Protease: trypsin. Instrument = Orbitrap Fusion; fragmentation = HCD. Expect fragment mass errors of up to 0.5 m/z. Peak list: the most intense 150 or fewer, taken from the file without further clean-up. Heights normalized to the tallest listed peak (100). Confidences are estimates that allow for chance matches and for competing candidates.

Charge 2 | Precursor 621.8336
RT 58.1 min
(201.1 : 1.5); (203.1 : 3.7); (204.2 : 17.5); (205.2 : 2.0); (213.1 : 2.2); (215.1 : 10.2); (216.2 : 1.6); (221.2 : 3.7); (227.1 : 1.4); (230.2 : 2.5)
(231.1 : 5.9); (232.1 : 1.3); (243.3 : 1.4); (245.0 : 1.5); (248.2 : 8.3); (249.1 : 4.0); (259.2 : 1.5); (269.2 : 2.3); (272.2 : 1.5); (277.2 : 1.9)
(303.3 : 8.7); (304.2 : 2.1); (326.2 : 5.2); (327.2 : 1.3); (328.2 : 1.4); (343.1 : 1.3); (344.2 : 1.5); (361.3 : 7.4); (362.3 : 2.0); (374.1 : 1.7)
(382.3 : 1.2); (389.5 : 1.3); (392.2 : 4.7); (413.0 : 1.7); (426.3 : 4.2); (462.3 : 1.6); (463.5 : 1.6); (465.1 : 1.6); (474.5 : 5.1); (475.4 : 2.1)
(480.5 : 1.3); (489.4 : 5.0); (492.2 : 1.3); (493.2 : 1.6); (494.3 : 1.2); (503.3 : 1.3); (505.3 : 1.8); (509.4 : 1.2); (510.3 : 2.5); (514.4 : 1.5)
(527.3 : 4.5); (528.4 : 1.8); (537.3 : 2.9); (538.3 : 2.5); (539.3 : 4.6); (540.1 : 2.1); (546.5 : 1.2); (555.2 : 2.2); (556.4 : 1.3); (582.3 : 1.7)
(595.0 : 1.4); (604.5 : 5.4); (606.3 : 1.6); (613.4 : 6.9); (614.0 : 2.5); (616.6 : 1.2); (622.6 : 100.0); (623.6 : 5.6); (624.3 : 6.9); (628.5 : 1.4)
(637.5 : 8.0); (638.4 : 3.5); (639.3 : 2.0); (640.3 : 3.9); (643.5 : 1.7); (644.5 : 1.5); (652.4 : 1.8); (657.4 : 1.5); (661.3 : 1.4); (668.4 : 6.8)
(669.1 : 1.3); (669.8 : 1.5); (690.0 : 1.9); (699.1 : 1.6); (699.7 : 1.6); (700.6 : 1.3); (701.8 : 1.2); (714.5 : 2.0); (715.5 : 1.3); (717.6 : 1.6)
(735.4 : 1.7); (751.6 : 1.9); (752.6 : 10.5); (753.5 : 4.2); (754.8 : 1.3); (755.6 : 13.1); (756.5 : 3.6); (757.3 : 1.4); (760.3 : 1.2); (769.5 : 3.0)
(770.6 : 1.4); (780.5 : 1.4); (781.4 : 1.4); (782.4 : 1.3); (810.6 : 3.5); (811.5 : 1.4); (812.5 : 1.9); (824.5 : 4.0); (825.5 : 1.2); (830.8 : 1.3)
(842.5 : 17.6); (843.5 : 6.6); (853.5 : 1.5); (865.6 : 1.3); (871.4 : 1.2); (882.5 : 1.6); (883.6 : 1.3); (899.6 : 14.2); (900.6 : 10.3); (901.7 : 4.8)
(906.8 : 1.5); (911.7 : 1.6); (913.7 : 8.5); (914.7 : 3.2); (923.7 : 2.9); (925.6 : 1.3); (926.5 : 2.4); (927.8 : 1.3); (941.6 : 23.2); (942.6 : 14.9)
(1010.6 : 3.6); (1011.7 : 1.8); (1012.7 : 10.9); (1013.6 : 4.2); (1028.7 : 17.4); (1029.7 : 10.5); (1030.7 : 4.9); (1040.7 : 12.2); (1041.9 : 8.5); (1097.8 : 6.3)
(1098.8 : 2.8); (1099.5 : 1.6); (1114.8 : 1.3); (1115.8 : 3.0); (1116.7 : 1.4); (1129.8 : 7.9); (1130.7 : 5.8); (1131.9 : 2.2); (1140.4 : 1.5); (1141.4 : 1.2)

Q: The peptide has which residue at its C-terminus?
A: Lysine (K).

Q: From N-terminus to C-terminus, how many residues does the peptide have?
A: It has 10 residues.

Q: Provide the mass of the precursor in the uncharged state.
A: In daltons, 1241.653, from (m/z − 1.00728) × 2.

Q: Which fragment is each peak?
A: y8 1028.7, y7 899.6, y8 isotope 1029.7, y6 752.6, y7 isotope 900.6, b2 215.1, y2 248.2, y5 637.5, y9 1129.8, y3 361.3, y9 isotope 1130.7, b3-H2O 326.2, y4 474.5, y6 isotope 753.5, y8-H2O 1010.6, y5 isotope 638.4, b6 769.5, y2-H2O 230.2, y4 isotope 475.4, y3 isotope 362.3, y8-H2O isotope 1011.7, b5 606.3, b6 isotope 770.6

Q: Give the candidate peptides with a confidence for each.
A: LTEFDYLITK
P(correct): 0.99

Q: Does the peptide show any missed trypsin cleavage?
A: No, none.

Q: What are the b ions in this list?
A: b2, b5 and b6.